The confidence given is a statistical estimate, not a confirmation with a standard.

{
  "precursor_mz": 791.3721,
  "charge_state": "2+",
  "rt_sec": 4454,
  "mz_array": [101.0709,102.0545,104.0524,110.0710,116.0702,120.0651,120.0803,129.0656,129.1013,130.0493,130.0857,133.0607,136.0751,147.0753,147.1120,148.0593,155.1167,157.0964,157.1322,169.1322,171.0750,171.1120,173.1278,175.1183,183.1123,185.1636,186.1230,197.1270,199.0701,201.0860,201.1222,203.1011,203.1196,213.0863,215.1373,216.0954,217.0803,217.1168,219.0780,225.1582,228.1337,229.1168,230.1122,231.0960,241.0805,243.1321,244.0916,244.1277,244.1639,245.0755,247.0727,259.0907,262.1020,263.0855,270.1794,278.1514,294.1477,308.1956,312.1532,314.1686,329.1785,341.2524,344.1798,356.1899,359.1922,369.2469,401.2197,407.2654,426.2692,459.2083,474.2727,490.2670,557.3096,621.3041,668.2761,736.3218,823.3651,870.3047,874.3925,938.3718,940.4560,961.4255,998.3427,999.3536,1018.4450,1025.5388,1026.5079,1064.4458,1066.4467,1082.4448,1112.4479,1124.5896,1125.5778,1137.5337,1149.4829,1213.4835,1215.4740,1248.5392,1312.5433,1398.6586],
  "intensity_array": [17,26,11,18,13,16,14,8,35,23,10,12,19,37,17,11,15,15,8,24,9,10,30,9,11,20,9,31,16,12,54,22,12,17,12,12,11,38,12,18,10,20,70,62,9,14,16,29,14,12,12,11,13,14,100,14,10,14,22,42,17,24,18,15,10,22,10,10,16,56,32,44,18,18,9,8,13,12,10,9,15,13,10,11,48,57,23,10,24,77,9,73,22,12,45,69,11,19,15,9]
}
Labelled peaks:
ion	m/z
y(1)	147.1120
y(2)	294.1477
y(4)	490.2670
y(5)	621.3041
y(7)	823.3651
y(10)	1082.4448
y(11)	1213.4835
y(12)	1312.5433
b(2)	157.0964
b(3)	270.1794
b(4)	369.2469
b(6)	557.3096
b(10)	961.4255
y(1)-NH3	130.0857
y(4)-CH4SO	426.2692
y(8)-CH4SO	874.3925
y(10)-CH4SO	1018.4450
y(11)-CH4SO	1149.4829
a(2)	129.1013
a(4)	341.2524
internal GIVM	401.2197
immonium M	104.0524
Proposed sequence: VGIVMGSDSDMPVM[Oxidation]K [medium]; VGIVMGSDSDM[Oxidation]PVMK [very low]
Protein's organism: Blautia producta | Observed mass: 1580.730 Da

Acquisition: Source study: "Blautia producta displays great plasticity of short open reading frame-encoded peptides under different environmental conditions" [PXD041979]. The sample under study is from Blautia producta ATCC 27340 = DSM 2950. Cells were lysed by freeze-thaw in guanidine buffer. Large proteins were depleted by ACN precipitation with NaCl/TFA (acidic) or TEAB (basic). Samples were trypsin-digested for bottom-up C18 nanoLC-MS/MS (Q Exactive Plus, DDA HCD) or run intact by top-down C4 LC-FAIMS-MS/MS (Orbitrap Fusion Lumos). The sample: strain: DSM 2950; genome: CP039126; material: cells; time: exponential phase; medium: YCFA; extract: low-molecular-weight fraction, basic depletion (ACN/TEAB). Protein cleavage by trypsin. Fragmentation used: HCD.